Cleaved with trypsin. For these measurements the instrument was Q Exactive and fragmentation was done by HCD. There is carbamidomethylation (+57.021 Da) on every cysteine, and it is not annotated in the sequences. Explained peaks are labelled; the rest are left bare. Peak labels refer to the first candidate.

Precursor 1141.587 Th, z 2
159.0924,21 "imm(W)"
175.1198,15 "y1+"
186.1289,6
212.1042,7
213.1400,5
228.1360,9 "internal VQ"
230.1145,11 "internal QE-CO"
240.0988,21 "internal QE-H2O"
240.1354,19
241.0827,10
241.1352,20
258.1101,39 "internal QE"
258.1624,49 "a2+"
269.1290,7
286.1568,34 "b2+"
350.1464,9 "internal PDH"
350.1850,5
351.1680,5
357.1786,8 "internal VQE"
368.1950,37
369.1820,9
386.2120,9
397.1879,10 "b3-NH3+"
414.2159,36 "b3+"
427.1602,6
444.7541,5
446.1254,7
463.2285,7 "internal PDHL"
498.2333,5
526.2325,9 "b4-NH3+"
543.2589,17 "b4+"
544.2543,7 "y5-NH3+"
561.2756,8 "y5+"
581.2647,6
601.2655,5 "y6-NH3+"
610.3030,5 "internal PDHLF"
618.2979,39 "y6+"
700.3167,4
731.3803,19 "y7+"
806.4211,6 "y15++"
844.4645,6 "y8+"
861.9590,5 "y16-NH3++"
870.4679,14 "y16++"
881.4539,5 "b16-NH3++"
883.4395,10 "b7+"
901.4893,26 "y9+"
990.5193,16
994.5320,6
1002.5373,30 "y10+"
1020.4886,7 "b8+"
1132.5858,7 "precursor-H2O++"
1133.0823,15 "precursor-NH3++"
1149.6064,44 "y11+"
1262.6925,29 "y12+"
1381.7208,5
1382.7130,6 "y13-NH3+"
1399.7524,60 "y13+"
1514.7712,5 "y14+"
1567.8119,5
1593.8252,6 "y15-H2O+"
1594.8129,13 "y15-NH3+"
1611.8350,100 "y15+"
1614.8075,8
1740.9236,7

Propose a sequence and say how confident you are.
1. WVQEKPDHLFTGLIGGTNNR - 0.99

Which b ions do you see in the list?
b2, b3, b4, b7 and b8.